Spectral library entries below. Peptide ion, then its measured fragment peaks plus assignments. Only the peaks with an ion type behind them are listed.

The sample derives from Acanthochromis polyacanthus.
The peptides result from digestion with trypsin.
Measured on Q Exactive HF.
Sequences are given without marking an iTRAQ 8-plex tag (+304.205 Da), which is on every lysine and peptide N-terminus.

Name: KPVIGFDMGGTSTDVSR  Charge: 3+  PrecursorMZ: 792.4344
175.119 57 y1
305.210 62 intact tag
361.220 50 y3
369.258 100 b1(2+)
467.319 40 b3(2+)
683.423 19 b7(2+)
737.512 57 b1
879.415 52 y9
1010.457 47 y10
1125.490 23 y11
1329.581 44 y13
1638.777 38 y16
Chance of being right: 0.99

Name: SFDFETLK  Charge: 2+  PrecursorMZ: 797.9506
305.210 47 intact tag
392.242 49 b1
451.316 100 y1
564.395 18 y2
654.339 91 b3
665.450 18 y3
801.407 22 b4
930.445 31 b5
941.559 22 y5
1013.482 25 b6-H2O
1031.492 22 b6
1144.586 19 b7
Chance of being right: 0.99

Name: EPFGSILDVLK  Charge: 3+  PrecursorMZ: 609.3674
305.210 27 intact tag
434.253 86 b1
451.316 100 y1
564.400 53 y2
663.467 12 y3
735.398 10 b4
778.483 32 y4
804.418 32 b5-H2O
822.425 29 b5
891.564 11 y5
935.522 14 b6
1163.612 12 b8
Chance of being right: 0.99

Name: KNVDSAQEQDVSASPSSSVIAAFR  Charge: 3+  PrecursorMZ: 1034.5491
175.119 33 y1
244.093 14 internal QD
305.211 17 intact tag
393.224 8 y3
464.260 25 y4
533.326 20 b4(2+)
577.345 21 y5
612.358 8 b6(2+)
676.399 15 b7(2+)
737.514 28 b1
740.915 8 b8(2+)
804.934 8 b9(2+)
850.473 8 y8
862.454 54 b10(2+)
937.506 18 y9
1065.653 30 b4
1121.594 74 y11
1192.629 54 y12
1223.714 7 b6
1279.666 100 y13
1378.729 33 y14
1493.747 18 y15
Chance of being right: 0.99

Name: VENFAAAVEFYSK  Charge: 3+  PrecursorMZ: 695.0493
102.055 21 immonium E
136.076 43 immonium Y
305.211 45 intact tag
404.277 29 b1
451.317 100 y1
538.350 46 y2
647.363 21 b3
701.414 32 y3
794.431 26 b4
865.475 23 b5
936.508 37 b6
1007.550 37 b7
Chance of being right: 0.99

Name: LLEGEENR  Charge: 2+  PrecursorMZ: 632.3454
112.087 17 immonium R-NH3
158.093 20 y1-NH3
175.119 100 y1
272.136 13 y2-NH3
289.162 48 y2
418.204 14 y3
418.295 55 b1
604.271 31 y5
660.416 11 b3
733.309 23 y6
846.385 38 y7
Chance of being right: 0.99